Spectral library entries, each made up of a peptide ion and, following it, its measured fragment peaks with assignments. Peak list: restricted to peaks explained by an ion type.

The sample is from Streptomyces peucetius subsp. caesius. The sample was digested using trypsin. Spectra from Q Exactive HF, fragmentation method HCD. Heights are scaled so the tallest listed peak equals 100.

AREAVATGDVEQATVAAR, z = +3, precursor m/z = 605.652
158.092  6 <y1-NH3+>
159.076  5 <internal-TG>
173.092  3 <internal-AT>
175.119  23 <y1+>
201.123  5 <internal-TV>
229.121  4 <internal-VE>
240.098  13 <internal-EQ-H2O>
246.155  10 <y2+>
258.107  4 <internal-EQ>
274.103  11 <internal-TGD>
300.163  8 <y3-NH3+>
317.193  24 <y3+>
345.142  6 <internal-ATGD>
349.701  8 <y7-H2O++>
416.263  20 <y4+>
427.211  5 <b9-H2O++>
436.217  4 <b9++>
517.310  45 <y5+>
527.295  15 <b5+>
570.334  13 <y6-H2O+>
588.348  47 <y6+>
598.331  22 <b6+>
698.403  6 <y7-H2O+>
699.378  18 <b7+>
716.404  44 <y7+>
827.429  8 <y8-H2O+>
845.451  32 <y8+>
871.429  100 <b9+>
944.524  5 <y9+>
970.498  19 <b10+>
1099.535  16 <b11+>
1116.552  5 <y11+>
Probability correct: 0.99

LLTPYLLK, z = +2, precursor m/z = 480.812
70.066  13 <Imm-P>
74.061  3 <Imm-T>
84.081  5 <Imm-K-NH3>
86.097  100 <Imm-L/I>
129.103  9 <y1-H2O+>
130.087  4 <y1-NH3+>
136.076  9 <Imm-Y>
147.113  8 <y1+>
171.113  3 <internal-TP-CO>
181.097  2 <internal-TP-H2O>
199.108  2 <internal-TP>
199.181  47 <a2+>
215.140  2 <internal-LT>
227.176  20 <b2+>
233.129  3 <internal-PY-CO>
260.197  5 <y2+>
261.124  9 <internal-PY>
277.155  2 <internal-YL>
317.203  5 <y5++>
328.224  2 <b3+>
344.164  2 <internal-TPY-H2O>
358.720  2 <y6-H2O++>
362.171  7 <internal-TPY>
373.284  5 <y3+>
374.208  14 <internal-PYL>
475.253  7 <internal-LTPY>
487.293  3 <internal-PYLL>
536.346  5 <y4+>
570.329  3 <b5-H2O+>
588.339  3 <b5+>
633.399  13 <y5+>
683.410  2 <b6-H2O+>
734.445  11 <y6+>
847.525  2 <y7+>
Probability correct: 0.99

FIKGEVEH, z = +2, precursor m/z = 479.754
72.081  19 <Imm-V>
84.045  4 <Imm-E-H2O>
84.082  46 <Imm-K-NH3>
86.097  61 <Imm-L/I>
102.055  6 <Imm-E>
110.072  43 <Imm-H>
120.081  94 <Imm-F>
156.077  100 <y1+>
187.070  5 <internal-GE>
233.165  86 <a2+>
242.187  5 <internal-IK>
261.160  6 <b2+>
267.109  17 <y2-H2O+>
285.121  14 <y2+>
286.143  4 <internal-GEV>
341.163  26 <y6-NH3++>
349.678  26 <y6++>
384.188  11 <y3+>
414.232  8 <internal-KGEV>
570.251  43 <y5+>
698.346  40 <y6+>
Probability correct: 0.99

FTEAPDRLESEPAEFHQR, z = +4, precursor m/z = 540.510
158.095  14 <y1-NH3+>
169.097  37 <internal-AP>
173.092  30 <internal-EA-CO>
175.119  68 <y1+>
185.094  13 <internal-PD-CO>
199.073  12 <internal-ES-H2O>
201.088  15 <internal-EA>
203.102  39 <internal-TE-CO>
213.088  18 <internal-PD>
217.083  15 <internal-ES>
220.623  18 <y3++>
221.128  89 <a2+>
231.097  22 <internal-TE>
249.126  26 <b2+>
294.159  19 <y4++>
298.140  24 <internal-EAP>
303.177  47 <y2+>
360.158  18 <b3-H2O+>
440.236  62 <y3+>
442.722  80 <y7++>
498.246  14 <y8-H2O++>
570.950  15 <y14+++>
587.305  91 <y4+>
611.318  20 <internal-PDRLE>
698.343  24 <y5-H2O+>
716.346  68 <y5+>
787.386  56 <y6+>
855.914  53 <y14++>
867.413  16 <y7-NH3+>
884.437  100 <y7+>
891.436  27 <y15++>
1128.530  13 <b10-H2O+>
Probability correct: 0.99

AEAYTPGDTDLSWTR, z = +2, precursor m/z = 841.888
136.076  25 <Imm-Y>
155.081  8 <internal-PG>
173.092  17 <a2+>
175.119  11 <y1+>
201.087  42 <b2+>
207.113  8 <internal-AY-CO>
235.107  6 <internal-AY>
237.124  3 <internal-YT-CO>
247.109  4 <internal-YT-H2O>
265.119  10 <internal-YT>
270.109  3 <internal-PGD>
272.124  35 <b3+>
276.166  4 <y2+>
318.145  8 <internal-AYT-H2O>
336.157  10 <internal-AYT>
462.247  3 <y3+>
486.185  3 <internal-PGDTD>
518.224  3 <b5-H2O+>
536.236  4 <b5+>
549.277  7 <y4+>
574.273  16 <y10++>
615.791  2 <y11-H2O++>
624.797  5 <y11++>
662.363  17 <y5+>
777.388  4 <y6+>
878.436  15 <y7+>
993.461  6 <y8+>
1050.484  13 <y9+>
1129.533  4 <y10-H2O+>
1130.515  3 <y10-NH3+>
1147.539  100 <y10+>
1248.586  16 <y11+>
1411.645  5 <y12+>
1482.693  3 <y13+>
Probability correct: 0.99